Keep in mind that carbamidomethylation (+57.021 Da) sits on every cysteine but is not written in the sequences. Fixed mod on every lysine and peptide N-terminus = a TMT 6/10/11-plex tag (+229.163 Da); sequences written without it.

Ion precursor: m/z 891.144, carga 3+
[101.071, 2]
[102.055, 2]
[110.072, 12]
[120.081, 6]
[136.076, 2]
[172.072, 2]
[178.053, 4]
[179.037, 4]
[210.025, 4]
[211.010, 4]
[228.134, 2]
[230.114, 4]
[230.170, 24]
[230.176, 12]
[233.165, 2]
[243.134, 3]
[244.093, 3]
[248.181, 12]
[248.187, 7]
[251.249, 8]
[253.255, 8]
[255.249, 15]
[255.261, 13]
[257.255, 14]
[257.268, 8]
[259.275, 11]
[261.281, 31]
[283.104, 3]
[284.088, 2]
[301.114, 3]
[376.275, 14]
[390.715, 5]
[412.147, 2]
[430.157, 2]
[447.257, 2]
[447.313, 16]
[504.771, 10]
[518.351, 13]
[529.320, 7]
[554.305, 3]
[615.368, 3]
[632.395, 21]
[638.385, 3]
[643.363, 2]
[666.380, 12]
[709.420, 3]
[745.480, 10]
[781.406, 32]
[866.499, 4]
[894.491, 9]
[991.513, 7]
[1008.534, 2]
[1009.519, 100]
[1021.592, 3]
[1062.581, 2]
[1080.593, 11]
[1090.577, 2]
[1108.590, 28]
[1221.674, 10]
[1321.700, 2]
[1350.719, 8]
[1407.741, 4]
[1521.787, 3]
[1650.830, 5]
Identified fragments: 376.275 y1 +K | 447.313 y2 +A | 518.351 y3 +A | 632.395 y4 +N | 745.480 y5 +I | 1021.592 y7 +Q(deam)F | 1321.700 y10 +GNE | 529.320 b3 +LGE | 666.380 b4 +H | 781.406 b5 +N(deam) | 894.491 b6 +I | 1009.519 b7 +D | 1108.590 b8 +V | 1221.674 b9 +L | 1350.719 b10 +E | 1407.741 b11 +G | 1521.787 b12 +N | 1650.830 b13 +E | 615.368 y4-NH3 | 991.513 b7-H2O | 1090.577 b8-H2O | 638.385 a4 | 866.499 a6 | 1080.593 a8 | 172.072 int GN | 228.134 int IN | 243.134 int LE | 244.093 int NE | 283.104 int EGN-H2O | 301.114 int EGN | 430.157 int EGNE | 102.055 imm(E) | 110.072 imm(H) | 120.081 imm(F) | 230.170 whole tag
Top candidate: LGEHN(deam)IDVLEGNEQ(deam)FINAAK, 95%
Modified residues: deamidation on N5 and deamidation on Q14
Formula: C112[13C]8H189N27[15N]2O39
Matched intensity: 66%
Cleavages seen: 16 of 19
From protein: Trypsin (P00761)
Position in protein: 58-77

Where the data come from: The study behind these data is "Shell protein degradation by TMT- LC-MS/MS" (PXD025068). The sample analysed here came from Spondylus gaederopus. The digestion used trypsin. Spectra were acquired on Q Exactive HF.